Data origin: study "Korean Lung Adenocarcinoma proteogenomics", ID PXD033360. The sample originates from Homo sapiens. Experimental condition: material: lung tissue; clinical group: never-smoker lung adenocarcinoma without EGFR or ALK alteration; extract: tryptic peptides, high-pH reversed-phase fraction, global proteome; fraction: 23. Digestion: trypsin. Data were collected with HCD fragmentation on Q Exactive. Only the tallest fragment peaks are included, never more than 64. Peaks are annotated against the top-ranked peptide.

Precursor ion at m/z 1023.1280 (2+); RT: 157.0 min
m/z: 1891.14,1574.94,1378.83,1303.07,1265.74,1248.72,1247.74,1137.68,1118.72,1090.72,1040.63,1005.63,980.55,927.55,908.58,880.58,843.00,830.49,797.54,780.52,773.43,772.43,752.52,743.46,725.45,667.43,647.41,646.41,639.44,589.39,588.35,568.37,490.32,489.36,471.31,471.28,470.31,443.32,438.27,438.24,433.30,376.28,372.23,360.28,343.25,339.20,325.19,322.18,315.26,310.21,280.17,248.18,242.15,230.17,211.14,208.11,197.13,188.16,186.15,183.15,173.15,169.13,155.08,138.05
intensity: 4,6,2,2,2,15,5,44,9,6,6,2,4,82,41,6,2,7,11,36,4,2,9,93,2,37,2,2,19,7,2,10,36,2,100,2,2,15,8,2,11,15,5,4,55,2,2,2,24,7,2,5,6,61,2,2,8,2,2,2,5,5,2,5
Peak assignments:
  471.31 b2+
  743.46 y6+
  927.55 y8+
  230.17 whole tag
  343.25 b1+
  1137.68 y10+
  908.58 b6+
  667.43 b4+
  490.32 y3+
  780.52 b5+
  315.26 a1+
  639.44 a4+
  376.28 y1+
  443.32 a2+
  1248.72 y11-NH3+
  433.30 y2+
  568.37 b3+
  752.52 a5+
  1118.72 b8+
  438.27 internal-QPVL
  197.13 internal-PV
  830.49 y7+
  310.21 internal-PVL
  589.39 y4+
  1040.63 y9+
  1574.94 y14+
  880.58 a6+
  242.15 internal-LQ
  1090.72 a8+
  169.13 internal-PV-CO
  1247.74 y11-H2O+
  646.41 y5+
  211.14 internal-PL
  183.15 internal-PL-CO
  1378.83 y12+
  325.19 internal-QPV
  339.20 internal-LQP
  438.24 internal-PSPGV
  1005.63 b7+
  843.00 y15-H2O++
  1265.74 y11+
  155.08 internal-PG
Call: [TMT6plex]-LQPVLQPLPSPGVGGK[TMT6plex]
Confidence in the match: confident
PTMs: a TMT 6/10/11-plex tag on the N-terminus and a TMT 6/10/11-plex tag on K16
Mass error: -1.8 ppm
Explained intensity: 92%
Bond coverage: 15 of 15
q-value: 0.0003
Protein: Collagen alpha-3(VI) chain (COL6A3, P12111)
Location: 1216-1231
Organism: Homo sapiens